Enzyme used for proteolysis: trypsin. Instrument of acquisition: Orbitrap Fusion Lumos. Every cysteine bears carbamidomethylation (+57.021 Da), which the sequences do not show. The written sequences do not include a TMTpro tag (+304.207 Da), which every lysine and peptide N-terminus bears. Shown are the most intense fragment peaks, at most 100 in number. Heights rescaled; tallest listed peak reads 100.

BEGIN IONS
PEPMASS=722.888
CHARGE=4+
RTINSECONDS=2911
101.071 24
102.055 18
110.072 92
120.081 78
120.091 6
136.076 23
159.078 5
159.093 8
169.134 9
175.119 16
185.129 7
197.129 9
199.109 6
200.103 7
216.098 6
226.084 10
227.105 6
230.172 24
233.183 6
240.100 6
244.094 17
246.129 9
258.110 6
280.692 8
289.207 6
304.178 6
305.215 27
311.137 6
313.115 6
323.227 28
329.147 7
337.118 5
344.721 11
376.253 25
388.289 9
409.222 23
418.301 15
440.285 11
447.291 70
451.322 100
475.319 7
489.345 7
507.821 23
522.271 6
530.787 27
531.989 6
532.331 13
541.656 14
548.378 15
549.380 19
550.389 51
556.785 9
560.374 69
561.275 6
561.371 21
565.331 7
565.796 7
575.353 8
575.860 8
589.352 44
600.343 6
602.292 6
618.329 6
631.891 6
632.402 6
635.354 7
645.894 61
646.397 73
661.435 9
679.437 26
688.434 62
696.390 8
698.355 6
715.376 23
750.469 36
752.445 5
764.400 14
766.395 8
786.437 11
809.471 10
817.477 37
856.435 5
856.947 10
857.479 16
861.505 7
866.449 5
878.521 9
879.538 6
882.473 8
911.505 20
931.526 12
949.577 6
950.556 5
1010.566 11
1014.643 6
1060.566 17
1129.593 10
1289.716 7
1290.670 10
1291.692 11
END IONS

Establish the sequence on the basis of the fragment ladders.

Precursor (4+) at m/z 722.888: neutral mass 2887.523 Da.

y ions in order from the C-terminus, measured from water plus a proton (19.018):
y1 451.322: +432.304 = K(+304.21)
y2 550.389: +99.067 = V
y3 679.437: +129.048 = E
y4 750.469: +71.032 = A
y5 878.521: +128.052 = Q
y6 949.577: +71.056 = A
Step from the final y ion to the whole peptide (MH+): 1938.95 = unidentified residues

The b ions, taken from the N-terminus, build up from a proton (1.007):
b1 376.253: +375.246 = A with the terminal +304.21
b2 447.291: +71.038 = A
b3 560.374: +113.083 = L/I
b4 688.434: +128.060 = Q
b5 817.477: +129.043 = E
b6 931.526: +114.049 = N
b7 1060.566: +129.040 = E

The complement of y 949.577 lies 879.39 from b 1060.566: unidentified residues

Putting the steps together: AALQENE<gap 879.39>AQAEVK. This is not a full sequence. Leu and Ile weigh the same, so both are written L.

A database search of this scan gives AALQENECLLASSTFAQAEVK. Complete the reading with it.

C[Carbamidomethyl]LLASSTF accounts for the 879.39 gap (calc. 879.416).
Its calculated mass is 2887.525 Da, and the precursor gives 2887.523.

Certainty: 99%
Fragment annotation: {"y1": 451.322, "imm(F)": 120.081, "b2": 447.291, "b3": 560.374, "b4": 688.434, "y2": 550.389, "b5": 817.477, "y4": 750.469, "whole tag": 305.215, "y3": 679.437, "b1": 376.253, "imm(Q)": 101.071, "imm(E)": 102.055, "b7": 1060.566, "b6": 931.526, "y5": 878.521, "y5-17": 861.505, "internal-QAE": 329.147, "y6": 949.577, "internal-QAE-18": 311.137}